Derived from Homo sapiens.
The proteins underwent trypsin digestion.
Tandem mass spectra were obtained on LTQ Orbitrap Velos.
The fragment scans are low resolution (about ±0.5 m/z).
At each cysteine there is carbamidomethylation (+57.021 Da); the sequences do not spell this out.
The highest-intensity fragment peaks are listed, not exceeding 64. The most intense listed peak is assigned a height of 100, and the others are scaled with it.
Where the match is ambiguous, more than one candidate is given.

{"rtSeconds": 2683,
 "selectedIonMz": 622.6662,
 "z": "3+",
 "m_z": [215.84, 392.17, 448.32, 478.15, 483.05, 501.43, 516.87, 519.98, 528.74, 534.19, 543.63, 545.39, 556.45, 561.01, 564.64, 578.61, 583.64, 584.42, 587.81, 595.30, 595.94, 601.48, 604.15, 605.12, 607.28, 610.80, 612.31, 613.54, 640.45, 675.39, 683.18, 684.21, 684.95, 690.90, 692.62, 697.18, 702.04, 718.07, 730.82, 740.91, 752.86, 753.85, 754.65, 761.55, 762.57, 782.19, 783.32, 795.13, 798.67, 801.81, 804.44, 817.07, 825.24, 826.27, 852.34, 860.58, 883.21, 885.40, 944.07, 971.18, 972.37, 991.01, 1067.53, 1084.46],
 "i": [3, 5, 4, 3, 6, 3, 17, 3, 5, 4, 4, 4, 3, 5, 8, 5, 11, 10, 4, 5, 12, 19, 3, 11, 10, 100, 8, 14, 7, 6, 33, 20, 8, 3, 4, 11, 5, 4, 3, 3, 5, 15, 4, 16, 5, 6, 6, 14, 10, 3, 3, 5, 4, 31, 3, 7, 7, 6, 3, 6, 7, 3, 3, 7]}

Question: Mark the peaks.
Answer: 483.05 (y4) | 612.31 (y5) | 683.18 (y6) | 448.32 (y8++) | 640.45 (y11++) | 697.18 (y12++) | 761.55 (y13++) | 826.27 (y14++) | 1084.46 (b9) | 860.58 (b15++)

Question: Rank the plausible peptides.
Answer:
1. TNEELLRDLVAEHQAK | 99%

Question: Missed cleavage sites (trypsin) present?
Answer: Yes: after R7 (1 in all).

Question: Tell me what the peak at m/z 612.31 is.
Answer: m/z 612.31 is labelled y5, which refers to the last 5 residues (EHQAK), charge 1+.

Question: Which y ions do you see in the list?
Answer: y4, y5, y6, y8, y11, y12, y13 and y14.

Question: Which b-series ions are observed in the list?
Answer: b9 and b15.